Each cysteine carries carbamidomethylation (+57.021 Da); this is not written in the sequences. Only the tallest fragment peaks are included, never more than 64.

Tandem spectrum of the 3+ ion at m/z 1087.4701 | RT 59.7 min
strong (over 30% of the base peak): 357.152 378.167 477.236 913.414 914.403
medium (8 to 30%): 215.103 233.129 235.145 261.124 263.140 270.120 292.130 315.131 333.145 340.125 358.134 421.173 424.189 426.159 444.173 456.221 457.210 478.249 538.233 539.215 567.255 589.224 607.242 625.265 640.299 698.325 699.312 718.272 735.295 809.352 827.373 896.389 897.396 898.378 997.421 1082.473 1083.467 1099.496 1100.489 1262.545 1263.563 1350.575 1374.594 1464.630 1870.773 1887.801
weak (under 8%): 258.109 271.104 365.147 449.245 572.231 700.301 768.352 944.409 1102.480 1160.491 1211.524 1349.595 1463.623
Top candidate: DVYVYQEGEQYPYYNSYWSQNQVSNH
Match probability: 0.99
Could also be: -
Modifications: none
Chemical formula: C148H194N36O49
Explained intensity: 66%
Bonds covered: 17 of 25
Measured neutral mass: 3259.388 Da
Order not fixed by the main ion series: D1-V2, G8-E9, P12-Y14, S16-Y17, S19-Q20, N21-Q22, N25-H26
Peak identities: 215.103 b2; 233.129 internal YP-CO; 235.145 internal VY-CO; 258.109 internal QE; 261.124 internal YP; 263.140 internal VY; 270.120 y2; 292.130 internal YQ; 315.131 internal QEG; 340.125 y3-NH3; 357.152 y3; 365.147 internal YNS; 378.167 b3; 421.173 internal YQE; 424.189 internal YPY; 444.173 internal QEGE; 456.221 y4; 457.210 y8 2+; 477.236 b4; 538.233 internal PYYN; 567.255 y5-NH3; 625.265 internal PYYNS; 640.299 b5; 698.325 y6; 768.352 b6; 809.352 y7-NH3; 896.389 y8-NH3; 897.396 b7; 913.414 y8; 1082.473 y9-NH3; 1083.467 b9; 1099.496 y9; 1211.524 b10; 1349.595 y11; 1374.594 b11; 1463.623 y12; 1464.630 y12 isotope

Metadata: The sample analysed here came from Galleria mellonella. Sample conditions: material: saliva; time: larva; medium: beeswax. The proteins underwent trypsin digestion. Instrument = Q Exactive HF.